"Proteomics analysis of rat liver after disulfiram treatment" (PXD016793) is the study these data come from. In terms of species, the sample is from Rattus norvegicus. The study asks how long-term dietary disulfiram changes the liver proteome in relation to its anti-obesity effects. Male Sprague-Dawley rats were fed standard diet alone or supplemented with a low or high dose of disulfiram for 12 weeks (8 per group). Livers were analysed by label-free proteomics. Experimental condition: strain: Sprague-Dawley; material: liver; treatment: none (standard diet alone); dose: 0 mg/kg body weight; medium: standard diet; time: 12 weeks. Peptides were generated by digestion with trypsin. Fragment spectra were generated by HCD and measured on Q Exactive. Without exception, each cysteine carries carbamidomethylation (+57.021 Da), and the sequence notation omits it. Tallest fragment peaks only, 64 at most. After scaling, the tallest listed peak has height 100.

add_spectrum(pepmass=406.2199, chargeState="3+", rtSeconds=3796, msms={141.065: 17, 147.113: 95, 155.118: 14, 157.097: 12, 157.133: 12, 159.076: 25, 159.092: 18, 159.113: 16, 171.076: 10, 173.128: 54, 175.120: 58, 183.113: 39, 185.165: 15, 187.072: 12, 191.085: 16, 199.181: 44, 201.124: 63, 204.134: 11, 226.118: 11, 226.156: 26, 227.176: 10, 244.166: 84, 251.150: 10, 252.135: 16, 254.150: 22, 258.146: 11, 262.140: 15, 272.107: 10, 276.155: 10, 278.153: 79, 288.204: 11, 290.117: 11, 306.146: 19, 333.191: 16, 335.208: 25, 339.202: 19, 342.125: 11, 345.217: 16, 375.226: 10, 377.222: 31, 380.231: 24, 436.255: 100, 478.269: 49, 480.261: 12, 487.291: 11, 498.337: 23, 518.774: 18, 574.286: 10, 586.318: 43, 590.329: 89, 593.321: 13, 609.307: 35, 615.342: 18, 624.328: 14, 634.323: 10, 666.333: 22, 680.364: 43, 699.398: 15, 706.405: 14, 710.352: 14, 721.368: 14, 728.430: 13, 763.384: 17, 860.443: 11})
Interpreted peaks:
m/z 147.113: y1
m/z 278.153: y2
m/z 377.222: y3
m/z 478.269: y4
m/z 609.307: y5
m/z 666.333: y6
m/z 763.384: y7
m/z 860.443: y8
m/z 339.202: b3-H2O
m/z 436.255: b4-H2O
m/z 590.329: b6-H2O
m/z 721.368: b7-H2O
m/z 201.124: a2
m/z 252.135: internal-PPG
m/z 272.107: internal-GMT-H2O
m/z 290.117: internal-GMT
m/z 380.231: internal-KPPG
Best hit: EVKPPGMTVMK
Posterior probability: 0.99
Mods: none; Chemical formula: C53H93N13O15S2; Backbone bonds with an ion: 8 of 10; From protein: Phytanoyl-CoA dioxygenase, peroxisomal (Phyh, P57093); Location: 92-102; Precursor neutral mass: 1215.638 Da; Residues whose order the peaks leave open: E1-K3